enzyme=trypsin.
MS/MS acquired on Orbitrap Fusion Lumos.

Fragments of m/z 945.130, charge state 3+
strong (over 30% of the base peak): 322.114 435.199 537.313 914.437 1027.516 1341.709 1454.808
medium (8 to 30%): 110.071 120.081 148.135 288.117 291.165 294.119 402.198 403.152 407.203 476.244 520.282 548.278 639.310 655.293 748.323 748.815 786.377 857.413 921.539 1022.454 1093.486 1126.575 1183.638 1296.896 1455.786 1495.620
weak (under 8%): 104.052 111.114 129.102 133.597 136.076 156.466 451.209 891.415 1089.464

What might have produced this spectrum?
1) KDYLNEGAMADTADLVVLGAFYGQGSK (99%)

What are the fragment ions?
imm M 104.052; imm F 120.081; y1-H2O 129.102; imm Y 136.076; internal ADT 288.117; y3 291.165; y4-NH3 402.198; y5 476.244; b4 520.282; y6 639.310; b12++ 655.293; b14++ 748.323; y7 786.377; y8 857.413; b8 891.415; y9 914.437; b9 1022.454; y10 1027.516; b10 1093.486; y11 1126.575; b14 1495.620

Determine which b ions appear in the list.
b4, b8, b9, b10, b12 and b14.

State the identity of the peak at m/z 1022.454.
It is b9 at m/z 1022.454: the first 9 residues (KDYLNEGAM), charge 1+.